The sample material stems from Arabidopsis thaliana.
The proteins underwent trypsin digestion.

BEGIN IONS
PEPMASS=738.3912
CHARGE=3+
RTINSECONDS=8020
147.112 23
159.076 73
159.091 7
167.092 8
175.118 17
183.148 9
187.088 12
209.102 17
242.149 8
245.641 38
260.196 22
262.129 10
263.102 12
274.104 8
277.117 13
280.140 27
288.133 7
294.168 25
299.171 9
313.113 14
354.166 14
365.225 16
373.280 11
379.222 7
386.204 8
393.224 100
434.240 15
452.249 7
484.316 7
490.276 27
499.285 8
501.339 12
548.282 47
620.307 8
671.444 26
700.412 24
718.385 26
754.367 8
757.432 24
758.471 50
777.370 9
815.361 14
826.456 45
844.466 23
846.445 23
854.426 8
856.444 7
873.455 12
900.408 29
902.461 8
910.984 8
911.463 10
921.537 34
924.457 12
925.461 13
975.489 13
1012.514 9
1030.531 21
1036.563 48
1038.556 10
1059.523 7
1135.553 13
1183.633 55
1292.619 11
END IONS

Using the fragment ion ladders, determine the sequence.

Precursor m/z 738.3912, charge 3+, neutral mass 2212.152 Da.

y ions in order from the C-terminus, measured from water plus a proton (19.018):
y1 147.112: +128.094 = K
y2 260.196: +113.084 = L/I
y3 373.280: +113.084 = L/I
y4 501.339: +128.059 = Q
y6 671.444: +170.105 = a gap (could be A + V, or G + L/I, in either order)
y7 758.471: +87.027 = S
y8 921.537: +163.066 = Y
y9 1036.563: +115.026 = D
y10 1183.633: +147.070 = F
Spacing between the final y ion and MH+: 1029.53 = residues left unassigned

b series, reading in from the N-terminus, initial value a proton (1.007):
b2 209.102: +208.095 = a gap (could be A + H, in either order)
b3 280.140: +71.038 = A
b4 393.224: +113.084 = L/I
b5 490.276: +97.052 = P
b7 700.412: +210.136 = a gap (could be L/I + P, in either order)
b8 757.432: +57.020 = G
b9 844.466: +87.034 = S
b10 1030.531: +186.065 = E(+57.02)
b12 1292.619: +262.088 = a gap (could be D + F, or M + M, in either order)

Reading, N- to C-terminus: [208.095 Da]ALP[210.136 Da]GSE[Carbamidomethyl]FDYS[170.105 Da]QLLK (unresolved stretches are given as masses). Any L could be I.

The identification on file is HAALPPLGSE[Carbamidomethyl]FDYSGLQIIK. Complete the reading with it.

208.095: HA, 208.096 by calculation
210.136: PL, 210.137 by calculation
170.105: GL, 170.106 by calculation
Its calculated mass is 2212.153 Da, and the precursor gives 2212.152.

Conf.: 0.90
Annotation:
147.112  y1
209.102  b2
242.149  internal LQ
245.641  b5^2
260.196  y2
262.129  b3-H2O
263.102  internal FD
274.104  internal SE[Carbamidomethyl]
280.140  b3
294.168  b6^2
299.171  internal GLQ
373.280  y3
379.222  b8^2
386.204  internal SGLQ
393.224  b4
452.249  internal PPLGS
484.316  y4-NH3
490.276  b5
501.339  y4
671.444  y6
700.412  b7
757.432  b8
758.471  y7
826.456  b9-H2O
844.466  b9
902.461  y16-NH3^2
921.537  y8
1012.514  b10-H2O
1030.531  b10
1036.563  y9
1038.556  y19^2
1183.633  y10
1292.619  b12